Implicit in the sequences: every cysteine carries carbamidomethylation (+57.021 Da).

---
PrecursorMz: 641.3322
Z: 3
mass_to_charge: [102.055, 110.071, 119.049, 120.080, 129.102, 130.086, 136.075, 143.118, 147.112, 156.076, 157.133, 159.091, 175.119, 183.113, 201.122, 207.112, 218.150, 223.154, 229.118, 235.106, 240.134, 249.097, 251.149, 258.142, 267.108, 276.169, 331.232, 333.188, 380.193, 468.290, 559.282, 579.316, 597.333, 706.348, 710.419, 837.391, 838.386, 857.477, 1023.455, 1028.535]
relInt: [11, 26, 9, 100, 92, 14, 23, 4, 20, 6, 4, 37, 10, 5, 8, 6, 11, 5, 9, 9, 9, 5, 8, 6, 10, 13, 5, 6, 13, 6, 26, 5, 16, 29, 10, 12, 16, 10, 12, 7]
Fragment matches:
m/z 120.080: immonium F
m/z 129.102: y1-H2O
m/z 110.071: immonium H
m/z 147.112: y1
m/z 597.333: y5
m/z 130.086: y1-NH3
m/z 380.193: IEH internal
m/z 276.169: b2
m/z 218.150: y2
m/z 102.055: immonium E
m/z 857.477: y7
m/z 710.419: y6
m/z 201.122: y2-NH3
m/z 1028.535: y9
m/z 468.290: y4
m/z 331.232: y3
m/z 579.316: y5-H2O
Shortlist:
#1 FKLDFNEGNFIEHIAK (very high, 99%)
Modified residues: none | Calculated mass: 1920.9734 Da | Mass error: +0.7 ppm | Backbone bonds with an ion: 9 of 15 | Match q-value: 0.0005 | Neutral mass: 1920.975 Da | Order not shown by the fragments: F1-K2, L3-E7, G8-N9

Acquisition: Proteins were digested with trypsin. Instrument of acquisition: Q Exactive. Fragment peaks have been charge-reduced to 1+ wherever their charge could be determined.